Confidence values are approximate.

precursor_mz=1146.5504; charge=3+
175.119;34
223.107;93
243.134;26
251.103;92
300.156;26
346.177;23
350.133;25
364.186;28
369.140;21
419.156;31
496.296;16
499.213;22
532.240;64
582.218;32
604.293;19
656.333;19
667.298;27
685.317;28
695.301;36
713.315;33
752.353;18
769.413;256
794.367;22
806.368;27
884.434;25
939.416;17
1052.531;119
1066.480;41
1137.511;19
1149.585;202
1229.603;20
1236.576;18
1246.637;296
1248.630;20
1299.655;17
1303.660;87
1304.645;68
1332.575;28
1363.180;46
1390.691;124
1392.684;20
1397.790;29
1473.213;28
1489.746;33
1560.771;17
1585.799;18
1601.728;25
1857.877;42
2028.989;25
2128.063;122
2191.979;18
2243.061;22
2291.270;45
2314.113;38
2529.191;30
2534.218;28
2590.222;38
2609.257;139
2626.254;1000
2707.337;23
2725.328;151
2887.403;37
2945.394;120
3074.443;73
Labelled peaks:
ion	m/z
y1	175.119
y4	496.296
y5	656.333
y6	769.413
y7	884.434
y9	1052.531
y10	1149.585
y11	1246.637
y12	1303.660
y13	1390.691
y14	1489.746
y15	1560.771
y21	2243.061
y22	2314.113
y24	2529.191
y25	2626.254
y26	2725.328
y26++	1363.180
y28	2945.394
y28++	1473.213
y29	3074.443
b2	251.103
b3	364.186
b6	713.315
b12	1332.575
b15	1601.728
b21	2191.979
y11-NH3	1229.603
y25-NH3	2609.257
y25-H2O++	1304.645
y26-H2O	2707.337
b3-H2O	346.177
b5-H2O	532.240
b6-H2O	695.301
b7-H2O	794.367
a2	223.107
a6	685.317
int. IE	243.134
int. IEG	300.156
int. EGY	350.133
ID: SYIEGYVPSQADVAVFEAVSGPPPADLC(+57.02)HALR with a sodium ion in place of a proton (+21.982 Da); the site is not settled (confidence 90%)
Source protein: Elongation factor 1-beta (Eef1b2, A0A3L7IBK4)
Neutral mass: 3436.629 Da

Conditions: Origin (species): Cricetulus griseus. Sample details: strain: CHO cells; material: cells; extract: membrane fraction. Proteins were digested with trypsin. Note that the instrument was Q Exactive HF. These are deconvoluted peaks, so an ion of higher charge, the precursor included, can appear at its 1+ m/z.